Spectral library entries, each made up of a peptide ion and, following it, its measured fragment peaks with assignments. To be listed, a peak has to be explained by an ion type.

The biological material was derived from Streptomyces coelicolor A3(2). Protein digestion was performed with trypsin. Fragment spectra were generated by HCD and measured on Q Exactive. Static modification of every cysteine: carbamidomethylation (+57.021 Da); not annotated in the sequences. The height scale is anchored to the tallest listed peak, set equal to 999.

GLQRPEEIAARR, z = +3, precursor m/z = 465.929
101.0710	165	immonium Q
102.0551	118	immonium E
112.0865	256	immonium R-NH3
143.1168	999	a2
157.1075	64	y1-H2O
158.0915	159	y1-NH3
171.1118	124	b2
175.1174	879	y1
199.1068	126	PE-CO internal
227.1014	64	PE internal
237.1508	48	y4++
293.6902	242	y5++
356.1426	112	PEE internal
358.2110	62	y6++
385.2302	114	y3-NH3
402.2548	42	y3
455.2700	55	b4
456.2636	255	y4-NH3
462.7491	36	y8-NH3++
471.2593	246	y8++
473.2914	163	y4
511.2631	39	QRPE internal
540.7938	43	y9-NH3++
604.8235	159	y10-NH3++
653.3657	55	a6
681.3662	181	b6
782.4114	50	a7
810.4081	260	b7
924.4879	44	y8-NH3
Confidence: 99%

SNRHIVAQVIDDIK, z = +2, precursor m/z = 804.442
110.0704	140	immonium H
129.1011	999	y1-H2O
130.0850	332	y1-NH3
147.1117	701	y1
213.1572	77	IV internal
260.1953	567	y2
358.1809	152	b3
375.2207	100	y3
453.7455	445	b8++
495.2421	93	b4
503.2793	265	b9++
503.7795	282	b9++ 13C
559.8195	103	b10++
608.3204	143	b5
617.3332	90	b11++
674.8425	266	b12++
675.3466	274	b12++ 13C
702.3996	107	y6
707.3906	348	b6
778.4218	170	b7
830.4498	159	y7
1233.6473	155	b11
1348.6791	375	b12
Confidence: 99%

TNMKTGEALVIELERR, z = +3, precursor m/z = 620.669
102.0547	92	immonium E
104.0526	81	immonium M
112.0865	92	immonium R-NH3
158.0905	37	y1-NH3
159.0755	137	TG internal
166.1125	190	y2++
175.1176	615	y1
185.1272	66	AL internal
185.1633	65	LV-CO internal
187.0697	108	GE internal
188.1016	104	a2
199.0694	94	b2-NH3
201.0856	94	EA internal
213.1580	36	LV internal
215.1376	72	IE-CO internal
216.0962	809	b2
243.1327	79	IE internal
258.1065	161	GEA internal
260.1406	139	MK internal
288.1158	85	TGE internal
313.2071	75	y2-H2O
331.2179	197	y2
347.1350	59	b3
359.1519	100	TGEA internal
457.7703	63	y7++
549.8312	96	y9++
556.3165	69	y4-NH3
573.3414	81	y4
614.3533	67	y10++
614.9882	35	parent-NH3+++
642.8630	353	y11++
685.3559	164	y5-NH3
693.3845	999	y12++
702.3785	76	y5
748.9237	101	y13-NH3++
757.4320	457	y13++
798.4424	215	y6-NH3
815.4667	78	y6
822.9521	368	y14++
897.5065	179	y7-NH3
914.5385	57	y7
1010.5961	38	y8-NH3
Confidence: 99%